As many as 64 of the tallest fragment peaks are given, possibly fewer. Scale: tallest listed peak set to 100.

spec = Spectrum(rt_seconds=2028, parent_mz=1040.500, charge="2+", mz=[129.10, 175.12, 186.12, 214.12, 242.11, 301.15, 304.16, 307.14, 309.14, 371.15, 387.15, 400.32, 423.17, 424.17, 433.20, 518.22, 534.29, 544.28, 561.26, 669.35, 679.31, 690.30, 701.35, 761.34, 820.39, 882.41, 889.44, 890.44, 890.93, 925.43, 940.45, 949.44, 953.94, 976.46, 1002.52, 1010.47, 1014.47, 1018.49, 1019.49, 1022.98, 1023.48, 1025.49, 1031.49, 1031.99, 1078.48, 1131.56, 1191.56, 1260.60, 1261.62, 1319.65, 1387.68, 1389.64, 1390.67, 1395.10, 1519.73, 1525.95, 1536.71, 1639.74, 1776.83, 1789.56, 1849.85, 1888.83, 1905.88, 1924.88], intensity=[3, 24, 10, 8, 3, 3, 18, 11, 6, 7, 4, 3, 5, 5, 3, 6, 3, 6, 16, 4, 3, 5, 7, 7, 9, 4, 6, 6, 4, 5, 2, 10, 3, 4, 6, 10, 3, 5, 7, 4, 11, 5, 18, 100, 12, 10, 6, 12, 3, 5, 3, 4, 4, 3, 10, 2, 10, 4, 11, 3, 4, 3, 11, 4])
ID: NVSSRFEEEIKAEQEER (99%)
Modified residues: none; Explained intensity: 71%; Protein match: EF-hand domain-containing protein D2 (EFHD2, Q96C19); Taxon: Homo sapiens; Precursor neutral mass: 2078.985 Da; Order not shown by the fragments: N1-V2, S4-R5
Assignments:
m/z 175.12: y1
m/z 186.12: a2
m/z 214.12: b2
m/z 301.15: b3
m/z 304.16: y2
m/z 371.15: b4-NH3
m/z 387.15: int EQE
m/z 433.20: y3
m/z 544.28: b5
m/z 561.26: y4
m/z 690.30: y5
m/z 761.34: y6
m/z 820.39: b7
m/z 889.44: y7
m/z 890.44: y14^2
m/z 925.43: y15-NH3^2
m/z 949.44: b8
m/z 1002.52: y8
m/z 1031.49: precursor-H2O^2
m/z 1031.99: precursor-NH3^2
m/z 1078.48: b9
m/z 1131.56: y9
m/z 1191.56: b10
m/z 1260.60: y10
m/z 1319.65: b11
m/z 1389.64: y11
m/z 1519.73: b13
m/z 1536.71: y12
m/z 1776.83: b15
m/z 1849.85: y15-NH3
m/z 1888.83: b16-NH3
m/z 1905.88: b16

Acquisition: In terms of species, the sample is from Homo sapiens. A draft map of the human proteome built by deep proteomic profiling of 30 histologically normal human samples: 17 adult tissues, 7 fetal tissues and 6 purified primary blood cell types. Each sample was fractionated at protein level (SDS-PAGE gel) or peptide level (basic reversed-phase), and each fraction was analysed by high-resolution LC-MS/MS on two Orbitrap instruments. Sample details: clinical group: histologically normal; time: adult; material: natural killer cells; extract: basic reversed-phase peptide fractionation; method: basic reversed-phase fractionation, LTQ Orbitrap Elite; fraction: 01. Fragment ions were generated by HCD.